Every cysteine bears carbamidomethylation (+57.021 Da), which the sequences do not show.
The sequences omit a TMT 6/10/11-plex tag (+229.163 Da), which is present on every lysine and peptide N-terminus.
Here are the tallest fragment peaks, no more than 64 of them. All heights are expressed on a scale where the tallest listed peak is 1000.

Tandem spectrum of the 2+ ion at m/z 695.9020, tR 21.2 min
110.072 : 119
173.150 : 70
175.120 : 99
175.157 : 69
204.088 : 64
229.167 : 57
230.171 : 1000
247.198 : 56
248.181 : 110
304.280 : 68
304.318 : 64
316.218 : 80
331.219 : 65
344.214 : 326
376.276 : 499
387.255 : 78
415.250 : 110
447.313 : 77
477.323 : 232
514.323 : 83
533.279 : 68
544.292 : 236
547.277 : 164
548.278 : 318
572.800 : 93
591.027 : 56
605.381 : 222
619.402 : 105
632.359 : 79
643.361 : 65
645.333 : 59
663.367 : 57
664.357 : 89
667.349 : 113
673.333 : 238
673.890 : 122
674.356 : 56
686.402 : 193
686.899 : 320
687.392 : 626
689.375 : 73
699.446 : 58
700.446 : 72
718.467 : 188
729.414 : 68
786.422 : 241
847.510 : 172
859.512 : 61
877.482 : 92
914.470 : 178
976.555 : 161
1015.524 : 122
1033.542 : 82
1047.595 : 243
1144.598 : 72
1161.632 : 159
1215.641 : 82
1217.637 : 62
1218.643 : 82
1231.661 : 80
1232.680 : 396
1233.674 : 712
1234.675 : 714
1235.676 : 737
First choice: NAEELQTK
Conf.: 99%
Modifications: only the fixed ones
Formula: C54[13C]8H105N13[15N]2O20
Monoisotopic mass: 1389.7869 Da
Explained intensity: 46%
Bond coverage: 7 of 7
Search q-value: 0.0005
Source protein: Apolipoprotein A-IV (Apoa4, P02651)
Taxon: Rattus norvegicus
Neutral mass: 1389.789 Da
Residues the ladder does not order: none
Ion assignments:
230.171,whole tag
316.218,a(1)
344.214,b(1)
376.276,y(1)
387.255,a(2)
415.250,b(2)
477.323,y(2)
544.292,b(3)
605.381,y(3)
673.333,b(4)
686.899,precursor-H2O(2+)
687.392,precursor-NH3(2+)
718.467,y(4)
786.422,b(5)
847.510,y(5)
914.470,b(6)
976.555,y(6)
1015.524,b(7)
1047.595,y(7)

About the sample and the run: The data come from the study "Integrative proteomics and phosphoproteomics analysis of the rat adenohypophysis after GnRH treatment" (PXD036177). The biological material was derived from Rattus norvegicus. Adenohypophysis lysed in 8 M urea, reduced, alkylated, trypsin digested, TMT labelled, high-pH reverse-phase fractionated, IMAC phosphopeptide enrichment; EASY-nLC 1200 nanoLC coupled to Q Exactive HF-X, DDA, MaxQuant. The sample: material: adenohypophysis; multiplexed conditions: negative control and GnRH (gonadorelin) treated. Protease: trypsin. Fragmentation by HCD.